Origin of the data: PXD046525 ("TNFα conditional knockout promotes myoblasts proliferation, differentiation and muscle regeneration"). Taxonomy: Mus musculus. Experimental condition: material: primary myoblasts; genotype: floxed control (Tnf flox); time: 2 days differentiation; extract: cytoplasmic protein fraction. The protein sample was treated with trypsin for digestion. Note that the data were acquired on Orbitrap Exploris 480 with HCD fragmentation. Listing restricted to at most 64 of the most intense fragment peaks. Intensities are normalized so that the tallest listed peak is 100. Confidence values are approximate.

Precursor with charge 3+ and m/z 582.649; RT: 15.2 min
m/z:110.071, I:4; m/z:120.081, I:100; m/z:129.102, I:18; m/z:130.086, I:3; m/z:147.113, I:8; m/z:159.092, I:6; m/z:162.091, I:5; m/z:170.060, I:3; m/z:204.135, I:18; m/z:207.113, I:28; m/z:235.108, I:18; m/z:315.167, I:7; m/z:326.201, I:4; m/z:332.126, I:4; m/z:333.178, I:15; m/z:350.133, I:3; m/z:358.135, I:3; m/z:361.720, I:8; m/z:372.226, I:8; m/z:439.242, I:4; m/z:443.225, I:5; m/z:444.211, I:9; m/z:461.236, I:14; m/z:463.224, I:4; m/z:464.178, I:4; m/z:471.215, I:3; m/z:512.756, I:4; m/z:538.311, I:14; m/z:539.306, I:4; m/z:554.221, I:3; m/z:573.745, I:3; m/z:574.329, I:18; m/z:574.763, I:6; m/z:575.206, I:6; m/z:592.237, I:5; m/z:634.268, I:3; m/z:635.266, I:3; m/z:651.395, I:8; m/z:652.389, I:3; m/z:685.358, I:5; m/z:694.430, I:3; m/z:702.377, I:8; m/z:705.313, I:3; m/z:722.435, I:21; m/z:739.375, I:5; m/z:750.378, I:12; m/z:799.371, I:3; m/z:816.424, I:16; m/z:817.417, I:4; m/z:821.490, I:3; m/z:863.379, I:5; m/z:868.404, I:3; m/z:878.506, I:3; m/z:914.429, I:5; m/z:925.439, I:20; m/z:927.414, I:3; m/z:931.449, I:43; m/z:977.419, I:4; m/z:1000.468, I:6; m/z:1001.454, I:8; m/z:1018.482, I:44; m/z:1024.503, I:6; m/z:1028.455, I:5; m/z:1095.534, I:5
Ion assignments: 147.11 is y1 | 372.23 is y3 | 739.38 is y6 | 868.40 is y7 | 925.44 is y8 | 463.22 is y8(2+) | 1024.50 is y9 | 512.76 is y9(2+) | 1095.53 is y10 | 439.24 is b4 | 538.31 is b5 | 651.40 is b6 | 326.20 is b6(2+) | 722.44 is b7 | 361.72 is b7(2+) | 821.49 is b8 | 129.10 is y1-H2O | 130.09 is y1-NH3 | 110.07 is imm(H)
Matches:
1) RPGQVLAVGETEHPQK, probability 0.99
Mods: none
Calculated monoisotopic mass: 1744.9220 Da
Intensity explained: 24%
Bond coverage: 9 of 15
From protein: Solute carrier family 38 member 10 (Slc38a10, Q5I012)
Position in protein: 560-575
Measured neutral mass: 1744.925 Da
Order taken from the database: R1-Q4, T11-H13, P14-Q15